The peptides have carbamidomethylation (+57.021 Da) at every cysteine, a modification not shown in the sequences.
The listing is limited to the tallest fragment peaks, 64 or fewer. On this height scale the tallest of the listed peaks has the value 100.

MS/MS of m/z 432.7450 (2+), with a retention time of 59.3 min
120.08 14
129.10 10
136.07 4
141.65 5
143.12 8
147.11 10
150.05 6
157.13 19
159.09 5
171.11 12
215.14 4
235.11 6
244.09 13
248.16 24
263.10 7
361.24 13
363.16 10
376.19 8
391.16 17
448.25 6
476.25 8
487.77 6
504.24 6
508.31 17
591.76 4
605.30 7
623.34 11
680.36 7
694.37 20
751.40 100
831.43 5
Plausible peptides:
* IGADFLTK [confident]
PTMs: none
Molecular formula: C40H65N9O12
Calculated mass: 863.4753 Da
Cleavages seen: 7 of 7
Protein match: Ras-related protein Rab-7a (RAB7A, P51149)
Taxon: Homo sapiens
Cleavage: one end was not made by the enzyme
Residues whose order the peaks leave open: none
Fragment ions:
751.40 y7
248.16 y2
694.37 y6
391.16 internal GADF
508.31 y4
120.08 imm(F)
244.09 internal GAD
361.24 y3
171.11 b2
623.34 y5
129.10 y1-H2O
147.11 y1
476.25 a5
143.12 a2
263.10 internal DF
504.24 b5
235.11 internal DF-CO

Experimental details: The analysed material came from Homo sapiens. Recorded for this sample: material: L-PRF conditioned medium; extract: conditioned medium, 3 kDa ultrafiltration. Digestion: trypsin. The mass spectrometer used was LTQ Orbitrap Elite, with HCD as the fragmentation method.